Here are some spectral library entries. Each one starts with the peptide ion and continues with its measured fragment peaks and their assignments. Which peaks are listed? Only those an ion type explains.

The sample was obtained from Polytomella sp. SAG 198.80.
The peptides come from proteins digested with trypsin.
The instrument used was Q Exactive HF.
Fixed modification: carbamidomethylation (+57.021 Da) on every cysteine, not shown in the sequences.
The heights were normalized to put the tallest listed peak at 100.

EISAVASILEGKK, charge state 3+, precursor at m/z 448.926
129.102:10.3 y1-H2O
147.112:4.7 y1
215.138:9.2 a2
243.134:3.9 b2
258.143:7.2 SAV internal
300.153:4.4 LEG internal
312.154:6.0 b3-H2O
332.227:7.9 y3
383.190:4.2 b4-H2O
443.259:4.3 y4-H2O
461.270:14.1 y4
574.353:43.4 y5
774.466:85.8 y7
845.504:100.0 y8
Confidence in the match: 99%

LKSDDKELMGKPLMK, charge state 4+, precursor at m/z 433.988
104.053:3.2 immonium M
129.102:67.1 y1-H2O
130.086:5.9 y1-NH3
147.113:9.8 y1
244.648:9.4 y4^2
260.142:3.0 y2-H2O
278.153:22.4 y2
317.163:3.3 MGK internal
342.185:7.0 PLM internal
373.169:3.2 DKE internal
391.236:12.7 y3
396.260:3.1 GKPL internal
402.727:6.6 y7^2
444.241:8.0 b4
446.187:14.3 KSDD internal
456.245:3.9 b8-H2O^2
488.289:100.0 y4
673.408:62.0 y6
804.438:46.2 y7
Confidence in the match: 99%

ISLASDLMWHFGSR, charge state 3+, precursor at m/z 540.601
120.080:8.9 immonium F
159.091:12.4 immonium W
173.127:12.7 a2
201.122:11.8 b2
274.100:4.9 ASD internal
316.150:4.4 SDL internal
319.168:4.9 y3
395.191:6.6 y6^2
466.240:25.0 y4
472.282:10.1 b5
517.246:8.9 y8^2
574.763:9.7 y9^2
587.288:4.7 b6
603.294:51.6 y5
618.283:13.3 y10^2
653.799:17.9 y11^2
789.375:100.0 y6
920.413:80.9 y7
1033.485:28.1 y8
1148.511:33.2 y9
1235.554:89.6 y10
1306.581:46.3 y11
Confidence in the match: 99%

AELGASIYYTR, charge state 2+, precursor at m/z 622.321
136.076:2.9 immonium Y
171.113:1.1 LG internal
173.092:3.4 a2
175.119:2.8 y1
201.087:5.7 b2
422.203:1.6 y3-NH3
439.229:2.9 y3
585.265:1.8 y4-NH3
602.293:19.0 y4
715.380:10.0 y5
802.410:43.8 y6
873.448:21.6 y7
912.455:4.2 y8-H2O
930.468:100.0 y8
1043.552:48.7 y9
Confidence in the match: 99%

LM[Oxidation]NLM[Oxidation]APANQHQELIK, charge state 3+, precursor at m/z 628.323
110.072:3.8 immonium H
129.102:5.5 y1-H2O
130.086:2.7 y1-NH3
147.113:4.9 y1
197.129:3.3 b2-CH4SO
200.139:3.7 NL-CO internal
228.134:4.7 NL internal
261.127:8.0 b2
311.172:5.8 b3-CH4SO
375.169:15.3 b3
488.251:3.7 b4
505.273:4.1 y8^2
548.258:2.6 PANQH internal
580.809:4.7 y10-NH3^2
589.319:35.2 y10^2
624.833:10.5 y11^2
630.375:11.4 y5
642.324:3.9 b6-CH4SO
698.352:4.2 y12^2
706.319:3.2 b6
767.440:16.9 y6
895.508:4.5 y7
1009.532:14.8 y8
1080.573:9.2 y9
1177.632:100.0 y10
1248.659:29.4 y11
Confidence in the match: 99%

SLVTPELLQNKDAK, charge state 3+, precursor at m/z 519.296
129.102:5.7 y1-H2O
130.086:2.1 y1-NH3
147.113:4.7 y1
171.113:2.1 TP-CO internal
173.129:69.5 a2
183.113:1.0 b2-H2O
185.165:1.4 LV-CO internal
199.108:8.7 TP internal
201.125:29.5 b2
213.159:1.2 LV internal
218.150:13.5 y2
227.103:19.0 PE internal
243.145:2.5 NK internal
300.192:2.6 b3
328.152:6.1 TPE internal
333.177:4.8 y3
340.187:21.9 PEL internal
358.173:3.4 NKD internal
441.232:4.2 TPEL internal
453.271:5.0 PELL internal
461.270:7.3 y4
529.792:5.1 y9^2
569.313:8.4 y10-H2O^2
575.314:21.4 y5
578.321:73.4 y10^2
628.846:21.7 y11^2
685.358:22.4 y6-H2O
703.371:45.9 y6
816.456:82.1 y7
929.540:92.1 y8
1058.576:60.9 y9
1155.637:100.0 y10
Confidence in the match: 99%